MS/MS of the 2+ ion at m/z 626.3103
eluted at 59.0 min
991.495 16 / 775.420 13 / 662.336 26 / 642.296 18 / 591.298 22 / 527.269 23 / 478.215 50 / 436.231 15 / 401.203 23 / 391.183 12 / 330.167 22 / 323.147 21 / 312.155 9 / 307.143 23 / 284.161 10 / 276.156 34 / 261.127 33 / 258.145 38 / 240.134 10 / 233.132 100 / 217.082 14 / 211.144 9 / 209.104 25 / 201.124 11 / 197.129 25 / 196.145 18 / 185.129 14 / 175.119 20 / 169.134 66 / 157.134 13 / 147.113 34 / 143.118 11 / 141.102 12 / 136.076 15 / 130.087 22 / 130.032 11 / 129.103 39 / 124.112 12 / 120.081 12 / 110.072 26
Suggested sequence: M[Oxidation]LSEIAISDEK - confident
Modifications: oxidation on M1 | Molecular formula: C52H90N12O21S | Calculated monoisotopic mass: 1250.6064 Da | Error: -0.3 ppm | Cleavages seen: 8 of 10 | Protein match: Large ribosomal subunit protein bL20 (rplT, P66107) | Location: 94-104 | Organism: Staphylococcus aureus | Precursor neutral mass: 1250.606 Da
Peak labels:
129.103	y1-H2O
130.087	y1-NH3
147.113	y1
157.134	IA-CO internal
185.129	IA internal
197.129	b2-CH4SO
201.124	LS internal
217.082	SE internal
233.132	a2
258.145	y2-H2O
261.127	b2
276.156	y2
284.161	b3-CH4SO
312.155	LSE-H2O internal
330.167	LSE internal
391.183	y3
401.203	SEIA internal
478.215	y4
591.298	y5
662.336	y6
775.420	y7
991.495	y9

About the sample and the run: The biological source of the sample is Staphylococcus aureus. The sample: strain: SA191REV (sequence type 239); material: cells; medium: LB. Digestion was done with trypsin. Recorded on Q Exactive HF.